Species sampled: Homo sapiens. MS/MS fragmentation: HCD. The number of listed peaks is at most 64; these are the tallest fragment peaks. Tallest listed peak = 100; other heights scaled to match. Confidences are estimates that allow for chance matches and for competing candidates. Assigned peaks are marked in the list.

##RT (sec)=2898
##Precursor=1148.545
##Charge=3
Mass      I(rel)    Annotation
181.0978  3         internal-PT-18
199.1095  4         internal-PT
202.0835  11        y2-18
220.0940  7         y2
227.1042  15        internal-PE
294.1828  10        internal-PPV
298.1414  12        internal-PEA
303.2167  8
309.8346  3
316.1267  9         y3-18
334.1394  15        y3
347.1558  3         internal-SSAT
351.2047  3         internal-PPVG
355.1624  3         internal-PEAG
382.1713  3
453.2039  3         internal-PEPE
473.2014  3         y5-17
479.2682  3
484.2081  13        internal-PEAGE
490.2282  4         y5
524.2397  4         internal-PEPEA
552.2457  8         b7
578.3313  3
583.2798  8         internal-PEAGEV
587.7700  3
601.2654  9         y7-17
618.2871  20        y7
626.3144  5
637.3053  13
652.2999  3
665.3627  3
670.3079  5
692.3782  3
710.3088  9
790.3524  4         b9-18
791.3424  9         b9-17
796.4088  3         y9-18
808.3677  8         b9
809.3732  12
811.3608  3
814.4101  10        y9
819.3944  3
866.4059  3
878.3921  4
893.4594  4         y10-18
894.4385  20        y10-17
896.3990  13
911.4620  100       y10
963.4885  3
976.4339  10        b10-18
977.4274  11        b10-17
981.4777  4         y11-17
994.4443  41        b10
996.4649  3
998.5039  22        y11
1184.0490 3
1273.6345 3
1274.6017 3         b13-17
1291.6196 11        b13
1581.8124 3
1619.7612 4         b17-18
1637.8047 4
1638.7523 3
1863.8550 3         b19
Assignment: AGPGGPDQQWPTVSSATPEPEAGEVSPPVGAGVNSN - good, 90%
PTMs: none
Monoisotopic mass: 3442.5913 Da
Intensity explained: 78%
Observed mass: 3442.613 Da